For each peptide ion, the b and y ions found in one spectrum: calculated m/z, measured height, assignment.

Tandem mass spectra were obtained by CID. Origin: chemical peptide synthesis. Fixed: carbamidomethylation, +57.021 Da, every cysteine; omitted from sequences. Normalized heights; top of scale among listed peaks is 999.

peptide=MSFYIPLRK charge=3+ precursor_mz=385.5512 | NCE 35
{513.351, 999} [y(4)] {468.787, 579} [y(7)²⁺] {512.303, 569} [y(8)²⁺] {257.179, 110} [y(4)²⁺] {219.080, 60} [b(2)] {529.212, 60} [b(4)] {395.253, 50} [y(6)²⁺] {626.435, 20} [y(5)] {416.298, 10} [y(3)]

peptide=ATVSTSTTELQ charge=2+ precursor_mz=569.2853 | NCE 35
{490.251, 999} [y(4)] {991.494, 966} [b(10)] {678.330, 899} [y(6)] {878.410, 566} [b(9)] {260.160, 533} [y(2)] {591.298, 533} [y(5)] {866.410, 466} [y(8)] {547.272, 400} [b(6)] {779.378, 366} [y(7)] {460.240, 333} [b(5)]
{648.320, 333} [b(7)] {389.203, 233} [y(3)] {749.368, 233} [b(8)] {359.193, 166} [b(4)] {272.160, 100} [b(3)] {965.479, 67} [y(9)]

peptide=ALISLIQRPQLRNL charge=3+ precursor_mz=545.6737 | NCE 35
{669.404, 999} [y(11)²⁺] {725.946, 969} [y(12)²⁺] {569.346, 589} [y(9)²⁺] {512.804, 390} [y(8)²⁺] {448.290, 290} [b(8)²⁺] {625.888, 260} [y(10)²⁺] {498.329, 200} [b(5)] {515.330, 180} [y(4)] {740.441, 130} [y(6)] {496.816, 110} [b(9)²⁺]
{185.128, 80} [b(2)] {298.213, 80} [b(3)] {611.413, 80} [b(6)] {739.471, 80} [b(7)] {370.724, 70} [y(6)²⁺] {695.438, 70} [b(12)²⁺] {752.460, 60} [b(13)²⁺] {385.245, 50} [b(4)] {201.627, 30} [y(3)²⁺] {402.246, 30} [y(3)]
{560.846, 20} [b(10)²⁺] {617.388, 20} [b(11)²⁺] {643.389, 20} [y(5)] {782.488, 20} [y(13)²⁺]

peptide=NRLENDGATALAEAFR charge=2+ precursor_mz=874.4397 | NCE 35
{1006.532, 999} [y(10)] {742.348, 799} [b(6)] {1235.601, 150} [y(12)] {1355.655, 130} [b(13)] {393.224, 110} [y(3)] {513.278, 100} [b(4)] {1477.728, 70} [y(14)] {1121.559, 60} [y(11)] {593.304, 50} [y(5)] {777.425, 50} [y(7)]
{1042.491, 50} [b(10)] {1155.575, 50} [b(11)] {1573.760, 50} [b(15)] {706.388, 40} [y(6)] {1226.612, 40} [b(12)] {1364.644, 40} [y(13)] {627.321, 30} [b(5)] {817.418, 30} [y(15)²⁺] {949.510, 30} [y(9)] {1426.692, 30} [b(14)]
{271.151, 20} [b(2)] {522.267, 20} [y(4)] {787.384, 20} [b(15)²⁺] {799.369, 20} [b(7)] {878.473, 20} [y(8)] {971.454, 20} [b(9)] {322.187, 10} [y(2)] {486.231, 10} [b(9)²⁺]

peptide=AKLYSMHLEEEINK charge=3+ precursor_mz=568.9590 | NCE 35
{753.369, 999} [y(12)²⁺] {696.827, 340} [y(11)²⁺] {761.368, 70} [y(6)] {615.295, 60} [y(10)²⁺] {874.452, 60} [y(7)] {200.139, 50} [b(2)] {416.213, 50} [b(7)²⁺] {632.325, 50} [y(5)] {666.319, 50} [b(11)²⁺] {506.259, 40} [y(8)²⁺]
{313.223, 30} [b(3)] {831.418, 30} [b(7)] {374.240, 20} [y(3)] {472.755, 20} [b(8)²⁺] {503.282, 20} [y(4)] {537.276, 20} [b(9)²⁺] {722.861, 20} [b(12)²⁺] {1011.511, 20} [y(8)] {261.156, 10} [y(2)] {437.729, 10} [y(7)²⁺]
{476.287, 10} [b(4)] {694.359, 10} [b(6)] {779.882, 10} [b(13)²⁺]

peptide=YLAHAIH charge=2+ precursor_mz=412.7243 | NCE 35
{548.294, 999} [y(5)] {277.155, 350} [b(2)] {274.651, 250} [y(5)²⁺] {477.257, 220} [y(4)] {669.372, 200} [b(6)] {156.077, 170} [y(1)] {331.193, 170} [y(6)²⁺] {340.198, 110} [y(3)] {348.192, 60} [b(3)] {239.132, 50} [y(4)²⁺]
{278.648, 50} [b(5)²⁺] {661.378, 50} [y(6)] {269.161, 40} [y(2)] {485.251, 40} [b(4)] {556.288, 40} [b(5)]

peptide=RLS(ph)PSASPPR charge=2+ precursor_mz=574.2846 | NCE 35
{711.378, 999} [y(7)] {369.224, 240} [y(3)] {534.244, 180} [b(4)] {496.234, 160} [y(9)²⁺] {272.172, 130} [y(2)] {456.257, 130} [y(4)] {270.192, 90} [b(2)] {527.294, 90} [y(5)] {779.345, 60} [b(7)] {175.119, 40} [y(1)]
{437.191, 40} [b(3)] {878.377, 40} [y(8)] {487.229, 30} [b(9)²⁺] {692.313, 30} [b(6)] {438.702, 20} [b(8)²⁺] {614.326, 20} [y(6)] {876.398, 20} [b(8)] {973.450, 20} [b(9)] {991.461, 20} [y(9)] {390.176, 10} [b(7)²⁺]
{621.276, 10} [b(5)]